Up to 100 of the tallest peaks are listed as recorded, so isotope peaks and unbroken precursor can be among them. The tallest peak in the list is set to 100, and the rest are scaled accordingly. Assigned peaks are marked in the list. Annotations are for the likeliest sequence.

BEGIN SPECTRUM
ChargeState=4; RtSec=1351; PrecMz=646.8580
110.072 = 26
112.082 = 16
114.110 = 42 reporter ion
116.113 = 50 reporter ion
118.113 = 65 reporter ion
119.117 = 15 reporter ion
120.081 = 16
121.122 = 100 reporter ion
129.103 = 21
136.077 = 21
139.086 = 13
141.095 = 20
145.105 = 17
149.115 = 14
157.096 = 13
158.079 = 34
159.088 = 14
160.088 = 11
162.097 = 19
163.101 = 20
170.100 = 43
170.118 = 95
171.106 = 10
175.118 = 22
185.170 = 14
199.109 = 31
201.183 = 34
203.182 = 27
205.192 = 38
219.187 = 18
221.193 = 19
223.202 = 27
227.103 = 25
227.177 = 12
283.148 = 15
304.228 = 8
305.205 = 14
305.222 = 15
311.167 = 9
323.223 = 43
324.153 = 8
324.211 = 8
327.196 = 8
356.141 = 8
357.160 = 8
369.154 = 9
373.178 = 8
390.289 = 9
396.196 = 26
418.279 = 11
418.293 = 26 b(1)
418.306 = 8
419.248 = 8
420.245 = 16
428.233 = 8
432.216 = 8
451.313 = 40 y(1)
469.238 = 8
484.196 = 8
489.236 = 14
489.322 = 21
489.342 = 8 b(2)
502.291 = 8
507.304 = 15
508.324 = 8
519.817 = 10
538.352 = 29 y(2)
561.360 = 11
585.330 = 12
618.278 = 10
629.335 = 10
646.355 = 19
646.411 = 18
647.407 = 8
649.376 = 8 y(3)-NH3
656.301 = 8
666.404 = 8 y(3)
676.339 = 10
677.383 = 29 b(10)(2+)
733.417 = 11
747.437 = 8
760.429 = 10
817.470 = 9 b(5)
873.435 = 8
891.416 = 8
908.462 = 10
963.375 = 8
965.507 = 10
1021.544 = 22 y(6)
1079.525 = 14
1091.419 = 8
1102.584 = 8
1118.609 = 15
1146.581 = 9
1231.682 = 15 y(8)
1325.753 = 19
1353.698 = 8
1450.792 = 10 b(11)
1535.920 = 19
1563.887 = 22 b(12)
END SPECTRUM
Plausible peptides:
- [iTRAQ8plex]-LAAQEGRPPEPLPEEQSK[iTRAQ8plex], probability 0.99
Mods: an iTRAQ 8-plex tag on the N-terminus and an iTRAQ 8-plex tag on K18
Molecular formula: C99[13C]14H186N30[15N]2O36
Calculated monoisotopic mass: 2583.4118 Da
Error: -3.4 ppm
Intensity explained: 28%
Taxon: Felis catus

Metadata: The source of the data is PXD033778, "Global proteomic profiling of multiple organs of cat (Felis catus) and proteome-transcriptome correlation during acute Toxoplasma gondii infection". Taxonomy: Felis catus. Conditions of this sample: time: 7 days post-infection. Proteins were subjected to digestion with trypsin. Source instrument: TripleTOF 5600.